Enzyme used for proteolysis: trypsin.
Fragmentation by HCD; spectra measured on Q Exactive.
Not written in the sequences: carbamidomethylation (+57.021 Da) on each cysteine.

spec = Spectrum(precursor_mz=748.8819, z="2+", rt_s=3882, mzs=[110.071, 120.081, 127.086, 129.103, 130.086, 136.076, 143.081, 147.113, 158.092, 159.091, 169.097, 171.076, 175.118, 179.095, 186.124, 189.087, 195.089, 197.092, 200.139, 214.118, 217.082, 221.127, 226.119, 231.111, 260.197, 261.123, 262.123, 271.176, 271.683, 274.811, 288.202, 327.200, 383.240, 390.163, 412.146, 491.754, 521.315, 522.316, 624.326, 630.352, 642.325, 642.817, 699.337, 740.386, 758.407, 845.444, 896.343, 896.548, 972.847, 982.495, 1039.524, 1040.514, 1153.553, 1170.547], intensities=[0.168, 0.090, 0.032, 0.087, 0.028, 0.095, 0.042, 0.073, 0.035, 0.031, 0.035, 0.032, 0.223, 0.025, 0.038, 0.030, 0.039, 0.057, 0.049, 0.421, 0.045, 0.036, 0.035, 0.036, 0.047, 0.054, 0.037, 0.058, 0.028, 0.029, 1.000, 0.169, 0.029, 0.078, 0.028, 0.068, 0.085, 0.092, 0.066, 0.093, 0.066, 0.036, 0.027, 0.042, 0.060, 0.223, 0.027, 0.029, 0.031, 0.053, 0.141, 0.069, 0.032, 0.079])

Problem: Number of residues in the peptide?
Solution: 14 residues in total.

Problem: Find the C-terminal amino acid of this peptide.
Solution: Residue: arginine (R).

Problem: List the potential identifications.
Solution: VNLMGHSQGGIDIR
Estimated probability: 0.99

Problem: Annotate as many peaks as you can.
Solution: 288.202 = y(2), 214.118 = b(2), 175.118 = y(1), 845.444 = y(8), 327.200 = b(3), 110.071 = immonium H, 1039.524 = y(10), 630.352 = y(6), 1170.547 = y(11), 491.754 = y(9)++, 642.325 = y(12)++, 758.407 = y(7), 271.176 = y(2)-NH3, 197.092 = b(2)-NH3, 982.495 = y(9), 186.124 = a(2), 158.092 = y(1)-NH3, 1153.553 = y(11)-NH3, 699.337 = y(13)++